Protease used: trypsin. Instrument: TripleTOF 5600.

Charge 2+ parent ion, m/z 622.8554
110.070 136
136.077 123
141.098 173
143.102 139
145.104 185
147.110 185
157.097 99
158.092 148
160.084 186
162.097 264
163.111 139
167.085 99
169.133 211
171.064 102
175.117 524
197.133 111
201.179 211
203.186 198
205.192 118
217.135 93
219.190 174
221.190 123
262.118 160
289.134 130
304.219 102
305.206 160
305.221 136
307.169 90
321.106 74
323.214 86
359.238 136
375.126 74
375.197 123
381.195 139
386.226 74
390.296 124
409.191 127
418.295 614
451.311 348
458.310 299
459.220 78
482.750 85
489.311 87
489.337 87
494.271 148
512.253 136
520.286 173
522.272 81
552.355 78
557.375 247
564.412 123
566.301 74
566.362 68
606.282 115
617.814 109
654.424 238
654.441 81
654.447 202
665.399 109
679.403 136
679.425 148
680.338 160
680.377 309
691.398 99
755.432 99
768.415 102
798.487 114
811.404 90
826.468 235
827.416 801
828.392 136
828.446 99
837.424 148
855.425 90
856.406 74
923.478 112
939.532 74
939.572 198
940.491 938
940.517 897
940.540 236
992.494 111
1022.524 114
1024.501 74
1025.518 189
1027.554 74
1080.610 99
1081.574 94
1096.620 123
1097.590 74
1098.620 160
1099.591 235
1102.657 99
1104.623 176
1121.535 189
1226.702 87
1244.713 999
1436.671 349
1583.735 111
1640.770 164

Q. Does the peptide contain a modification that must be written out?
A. Yes, it is modified: an iTRAQ 8-plex tag on the N-terminus.

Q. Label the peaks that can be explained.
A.
y1-NH3 158.092
y1 175.117
y2-NH3 289.134
a1 390.296
b1 418.295
y4 566.301
b4 679.403
b5 826.468
y7 827.416

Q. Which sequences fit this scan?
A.
* (itraq8)-IFGGFLMR (almost certain, 99%)

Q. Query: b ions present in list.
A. b1, b4 and b5.